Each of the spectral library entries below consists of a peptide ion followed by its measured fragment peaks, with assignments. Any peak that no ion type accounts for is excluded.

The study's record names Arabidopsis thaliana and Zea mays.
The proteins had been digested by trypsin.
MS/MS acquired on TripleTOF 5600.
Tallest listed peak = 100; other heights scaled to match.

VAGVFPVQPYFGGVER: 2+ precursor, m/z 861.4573
171.115 [15] "b2"
228.136 [100] "b3"
325.188 [42] "internal-PVQ"
327.208 [18] "b4"
454.230 [18] "y8-NH3 2+"
472.254 [12] "internal-FPVQ"
474.288 [32] "b5"
500.238 [13] "y5-NH3"
517.286 [18] "y5"
518.258 [19] "y9-NH3 2+"
621.314 [11] "internal-PYFGGV"
624.826 [18] "y11 2+"
647.317 [13] "y6-NH3"
664.330 [24] "y6"
798.446 [12] "b8"
827.421 [13] "y7"
907.448 [9] "y8-NH3"
924.453 [48] "y8"
1035.513 [27] "y9-NH3"
1052.504 [46] "y9"
1248.641 [85] "y11"
1395.684 [79] "y12"
Confidence: 0.99

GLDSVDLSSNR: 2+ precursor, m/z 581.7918
171.115 [24] "b2"
203.068 [18] "internal-DS"
286.146 [11] "b3"
355.162 [16] "b4-H2O"
373.178 [18] "b4"
376.201 [17] "y3"
463.224 [29] "y4"
576.306 [18] "y5"
674.299 [11] "y6-NH3"
691.335 [100] "y6"
769.384 [4] "b8-H2O"
790.397 [31] "y7"
877.417 [29] "y8"
974.455 [6] "y9-H2O"
992.466 [37] "y9"
Confidence: 0.99

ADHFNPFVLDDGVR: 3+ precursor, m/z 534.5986
175.123 [5] "y1"
229.117 [5] "internal-LD"
306.127 [8] "b3-H2O"
324.133 [10] "b3"
331.216 [53] "y3"
337.686 [5] "y6 2+"
399.185 [8] "internal-HFN"
415.192 [11] "b7 2+"
429.215 [6] "y4-NH3"
446.238 [59] "y4"
471.207 [11] "b4"
514.201 [7] "internal-DHFN"
543.255 [10] "y5-H2O"
557.245 [13] "a5"
561.263 [61] "y5"
568.211 [10] "b5-NH3"
585.237 [75] "b5"
656.364 [7] "y6-H2O"
674.337 [100] "y6"
682.303 [23] "b6"
755.400 [5] "y7-H2O"
773.408 [58] "y7"
801.387 [38] "prec 2+"
812.328 [11] "b7-NH3"
829.357 [51] "b7"
911.389 [4] "b8-NH3"
920.523 [3] "y8"
928.420 [16] "b8"
Confidence: 0.99

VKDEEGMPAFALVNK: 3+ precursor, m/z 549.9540
129.106 [10] "y1-H2O"
244.139 [12] "y2-NH3"
261.159 [29] "y2"
316.167 [12] "internal-PAF"
332.197 [10] "internal-FAL"
343.208 [9] "b3"
360.220 [18] "y3"
387.205 [16] "internal-PAFA"
388.214 [8] "internal-PAFA iso1"
431.145 [14] "internal-DEEG"
473.308 [40] "y4"
500.284 [19] "internal-PAFAL"
544.351 [69] "y5"
599.352 [14] "internal-PAFALV"
658.305 [21] "b6"
691.420 [8] "y6"
761.354 [13] "a7"
762.450 [49] "y7"
771.323 [20] "b7-H2O"
789.338 [90] "b7"
859.506 [100] "y8"
957.445 [38] "b9"
Confidence: 0.99